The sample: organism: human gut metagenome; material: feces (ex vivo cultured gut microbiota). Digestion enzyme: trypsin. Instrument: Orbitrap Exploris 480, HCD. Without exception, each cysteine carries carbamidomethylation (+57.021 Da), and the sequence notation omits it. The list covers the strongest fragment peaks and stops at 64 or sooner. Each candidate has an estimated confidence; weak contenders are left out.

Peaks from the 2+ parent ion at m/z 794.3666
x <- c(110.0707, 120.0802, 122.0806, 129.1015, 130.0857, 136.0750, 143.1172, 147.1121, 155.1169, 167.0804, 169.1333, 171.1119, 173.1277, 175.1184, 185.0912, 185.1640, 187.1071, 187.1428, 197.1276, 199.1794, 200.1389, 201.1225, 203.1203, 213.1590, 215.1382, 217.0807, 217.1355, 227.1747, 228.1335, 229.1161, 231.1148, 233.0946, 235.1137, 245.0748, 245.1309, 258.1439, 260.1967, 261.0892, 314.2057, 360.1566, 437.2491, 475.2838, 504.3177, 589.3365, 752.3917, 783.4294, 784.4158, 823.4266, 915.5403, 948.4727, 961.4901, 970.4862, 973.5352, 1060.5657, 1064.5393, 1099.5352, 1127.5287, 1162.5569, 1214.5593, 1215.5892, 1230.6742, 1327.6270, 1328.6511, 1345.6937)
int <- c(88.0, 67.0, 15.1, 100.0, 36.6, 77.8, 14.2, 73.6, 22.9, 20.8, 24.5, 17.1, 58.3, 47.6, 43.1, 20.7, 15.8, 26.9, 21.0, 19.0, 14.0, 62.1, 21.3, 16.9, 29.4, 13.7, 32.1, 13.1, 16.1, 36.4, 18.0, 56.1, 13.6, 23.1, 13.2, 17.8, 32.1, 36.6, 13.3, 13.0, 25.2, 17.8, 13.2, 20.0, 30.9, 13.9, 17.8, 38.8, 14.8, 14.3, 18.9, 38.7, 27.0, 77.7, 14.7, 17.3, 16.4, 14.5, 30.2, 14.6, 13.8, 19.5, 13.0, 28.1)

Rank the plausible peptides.
EMLDEFAYNSQLK
Reliability: 0.90
Not ruled out: none close

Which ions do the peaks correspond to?
y1 147.1121 | y2 260.1967 | y4 475.2838 | y5 589.3365 | y6 752.3917 | y7 823.4266 | y8 970.4862 | y9 1099.5352 | y10 1214.5593 | y11 1327.6270 | b2 261.0892 | y1-H2O 129.1015 | y1-NH3 130.0857 | a2 233.0946 | int. MLD 360.1566 | imm F 120.0802 | imm Y 136.0750

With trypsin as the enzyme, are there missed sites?
Zero.

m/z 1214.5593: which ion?
m/z 1214.5593 is y10: the last 10 residues (DEFAYNSQLK), charge 1+.